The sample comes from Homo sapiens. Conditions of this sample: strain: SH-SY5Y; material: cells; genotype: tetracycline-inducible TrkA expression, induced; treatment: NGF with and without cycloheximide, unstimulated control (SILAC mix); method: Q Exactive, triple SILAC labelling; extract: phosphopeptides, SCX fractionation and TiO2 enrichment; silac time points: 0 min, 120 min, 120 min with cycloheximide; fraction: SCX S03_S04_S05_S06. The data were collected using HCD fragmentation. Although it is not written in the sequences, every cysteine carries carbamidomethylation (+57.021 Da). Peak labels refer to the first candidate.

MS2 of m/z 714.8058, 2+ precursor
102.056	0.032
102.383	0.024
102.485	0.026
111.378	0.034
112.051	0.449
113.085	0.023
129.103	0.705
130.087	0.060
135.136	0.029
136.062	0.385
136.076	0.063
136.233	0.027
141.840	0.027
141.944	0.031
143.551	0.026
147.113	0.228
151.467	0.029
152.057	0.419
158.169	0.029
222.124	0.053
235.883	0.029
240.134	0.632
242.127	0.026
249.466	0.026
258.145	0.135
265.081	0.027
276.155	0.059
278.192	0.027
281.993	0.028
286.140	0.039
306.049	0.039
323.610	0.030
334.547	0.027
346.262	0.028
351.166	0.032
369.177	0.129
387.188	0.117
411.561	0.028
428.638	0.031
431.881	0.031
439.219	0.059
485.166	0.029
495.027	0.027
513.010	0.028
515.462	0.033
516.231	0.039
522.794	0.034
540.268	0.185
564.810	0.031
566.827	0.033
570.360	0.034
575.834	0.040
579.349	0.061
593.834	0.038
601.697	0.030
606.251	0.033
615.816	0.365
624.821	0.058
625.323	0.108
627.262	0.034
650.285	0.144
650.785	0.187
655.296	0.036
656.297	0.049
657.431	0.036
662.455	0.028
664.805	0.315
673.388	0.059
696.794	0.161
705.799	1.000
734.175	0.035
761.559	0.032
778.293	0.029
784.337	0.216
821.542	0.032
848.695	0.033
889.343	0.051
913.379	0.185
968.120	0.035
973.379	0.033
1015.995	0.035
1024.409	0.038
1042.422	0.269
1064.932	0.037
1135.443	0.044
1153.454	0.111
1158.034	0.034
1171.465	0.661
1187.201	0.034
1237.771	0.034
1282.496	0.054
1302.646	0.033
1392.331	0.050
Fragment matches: 147.113: y(1) +K; 276.155: y(2) +E; 439.219: y(3) +Y; 540.268: y(4) +T; 655.296: y(5) +D; 784.337: y(6) +E; 913.379: y(7) +E; 1042.422: y(8) +E; 1171.465: y(9) +E; 650.285: y(10)^2 +K; 258.145: b(2) +EK; 387.188: b(3) +E; 516.231: b(4) +E; 889.343: b(7) +EED; 1153.454: b(9) +TY; 1282.496: b(10) +E; 129.103: y(1)-H2O; 130.087: y(1)-NH3; 1024.409: y(8)-H2O; 240.134: b(2)-H2O; 369.177: b(3)-H2O; 627.262: b(5)-H2O; 1135.443: b(9)-H2O; 102.056: a(1); 705.799: prec-H2O^2; 136.076: Y immonium; 650.785: y(10)^2 M+1
Candidate sequences:
* EKEEEEDTYEK (99%)
Mods: none
Monoisotopic mass: 1427.5940 Da
Explained intensity: 57%
Backbone bonds with an ion: 10 of 10
Source protein: 17S U2 SnRNP complex component HTATSF1 (HTATSF1, O43719)
Observed mass: 1427.597 Da
Order not fixed by the main ion series: none